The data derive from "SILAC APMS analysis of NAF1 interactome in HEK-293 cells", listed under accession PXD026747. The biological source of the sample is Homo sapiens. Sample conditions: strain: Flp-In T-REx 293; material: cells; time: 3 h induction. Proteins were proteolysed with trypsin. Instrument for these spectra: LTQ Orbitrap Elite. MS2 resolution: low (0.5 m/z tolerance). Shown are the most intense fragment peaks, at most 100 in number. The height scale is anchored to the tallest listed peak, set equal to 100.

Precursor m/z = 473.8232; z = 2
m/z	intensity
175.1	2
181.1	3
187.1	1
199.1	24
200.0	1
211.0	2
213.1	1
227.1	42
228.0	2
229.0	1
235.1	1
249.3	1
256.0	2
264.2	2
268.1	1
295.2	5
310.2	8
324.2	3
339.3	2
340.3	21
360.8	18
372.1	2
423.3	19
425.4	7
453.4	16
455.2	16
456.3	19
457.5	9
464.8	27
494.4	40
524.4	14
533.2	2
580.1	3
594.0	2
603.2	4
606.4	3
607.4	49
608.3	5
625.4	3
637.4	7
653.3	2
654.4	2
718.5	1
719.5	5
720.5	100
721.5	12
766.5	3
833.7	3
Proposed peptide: LLILALER[+6.0201]
P(correct): 99%
PTMs: a heavy SILAC label on R8
Formula: C38[13C]6H81N11O11
Calculated mass: 945.6318 Da
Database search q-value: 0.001
Source protein: Pre-mRNA-processing-splicing factor 8 (PRPF8, Q6P2Q9)
Protein positions: 838-845
Taxon: Homo sapiens
Observed mass: 945.632 Da
What each peak is:
y6: 720.5
y5: 607.4
b2: 227.1
y4: 494.4
prec-H2O^2: 464.8
a2: 199.1
b3: 340.3
y3: 423.3
y6^2: 360.8
b4: 453.4
b5: 524.4
y6 13C: 721.5
y2: 310.2
a4: 425.4
b6: 637.4
y5-H2O^2: 295.2
y5 13C: 608.3
b7: 766.5
y7: 833.7
y1: 181.1